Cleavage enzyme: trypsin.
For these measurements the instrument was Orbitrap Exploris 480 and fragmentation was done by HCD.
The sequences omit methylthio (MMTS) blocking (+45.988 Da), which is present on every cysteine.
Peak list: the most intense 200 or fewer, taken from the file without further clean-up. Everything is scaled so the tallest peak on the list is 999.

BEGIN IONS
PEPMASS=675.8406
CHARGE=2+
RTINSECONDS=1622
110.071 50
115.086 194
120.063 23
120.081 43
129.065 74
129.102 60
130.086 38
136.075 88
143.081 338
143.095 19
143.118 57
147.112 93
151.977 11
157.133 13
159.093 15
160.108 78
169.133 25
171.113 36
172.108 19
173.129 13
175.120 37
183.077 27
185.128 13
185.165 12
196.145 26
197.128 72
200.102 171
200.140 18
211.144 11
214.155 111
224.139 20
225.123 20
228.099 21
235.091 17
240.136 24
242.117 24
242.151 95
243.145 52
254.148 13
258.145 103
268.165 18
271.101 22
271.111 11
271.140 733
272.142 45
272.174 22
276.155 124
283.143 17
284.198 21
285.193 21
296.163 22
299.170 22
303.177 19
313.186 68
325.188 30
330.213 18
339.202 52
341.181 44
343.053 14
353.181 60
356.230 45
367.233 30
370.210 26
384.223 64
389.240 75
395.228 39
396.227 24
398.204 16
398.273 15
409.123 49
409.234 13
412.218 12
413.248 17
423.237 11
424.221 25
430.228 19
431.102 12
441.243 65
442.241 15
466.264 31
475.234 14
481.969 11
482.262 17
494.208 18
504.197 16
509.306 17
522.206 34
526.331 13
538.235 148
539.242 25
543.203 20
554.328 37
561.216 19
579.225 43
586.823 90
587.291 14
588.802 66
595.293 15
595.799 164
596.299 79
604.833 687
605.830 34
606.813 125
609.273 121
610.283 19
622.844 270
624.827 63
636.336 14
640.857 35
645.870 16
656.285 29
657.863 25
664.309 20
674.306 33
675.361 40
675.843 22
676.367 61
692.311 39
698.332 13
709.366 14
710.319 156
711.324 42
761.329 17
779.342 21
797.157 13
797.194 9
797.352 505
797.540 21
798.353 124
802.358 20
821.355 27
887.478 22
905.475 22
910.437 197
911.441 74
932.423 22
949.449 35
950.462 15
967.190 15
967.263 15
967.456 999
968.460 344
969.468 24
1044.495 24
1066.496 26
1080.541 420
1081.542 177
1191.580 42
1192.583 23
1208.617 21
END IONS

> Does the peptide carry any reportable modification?
Negative.

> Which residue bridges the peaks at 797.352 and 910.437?
The peaks are 113.085 apart, matching leucine or isoleucine (L/I) with residue mass 113.084.

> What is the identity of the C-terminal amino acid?
Residue: lysine (K).

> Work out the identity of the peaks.
147.112 = y1, 276.155 = y2, 389.240 = y3, 538.235 = y4, 609.273 = y5, 710.319 = y6, 797.352 = y7, 910.437 = y8, 967.456 = y9, 1080.541 = y10, 143.081 = b2, 271.140 = b3, 384.223 = b4, 441.243 = b5, 554.328 = b6, 129.102 = y1-H2O, 130.086 = y1-NH3, 258.145 = y2-H2O, 692.311 = y6-H2O, 779.342 = y7-H2O, 949.449 = y9-H2O, 1191.580 = y11-NH3, 595.799 = y11-H2O++, 423.237 = b5-H2O, 424.221 = b5-NH3, 115.086 = a2, 243.145 = a3, 356.230 = a4, 413.248 = a5, 526.331 = a6, 675.843 = prec++, 143.118 = int(LG-CO), 171.113 = int(LG), 172.108 = int(AQ-CO), 200.102 = int(AQ), 214.155 = int(QL-CO), 242.151 = int(QL), 284.198 = int(LGL), 299.170 = int(QLG), 313.186 = int(AQL), 370.210 = int(AQLG), 409.123 = int(STAC), 272.142 = b3 isotope, 539.242 = y4 isotope, 596.299 = y11-H2O++ isotope, 711.324 = y6 isotope, 798.353 = y7 isotope, 911.441 = y8 isotope, 968.460 = y9 isotope, 969.468 = y9 2nd isotope, 1081.542 = y10 isotope, 1192.583 = y11-NH3 isotope

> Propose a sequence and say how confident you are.
1) AAQLGLSTACIEK [99%]

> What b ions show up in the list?
b2, b3, b4, b5 and b6.

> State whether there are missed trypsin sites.
No missed sites.

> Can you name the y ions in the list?
y1, y2, y3, y4, y5, y6, y7, y8, y9 and y10.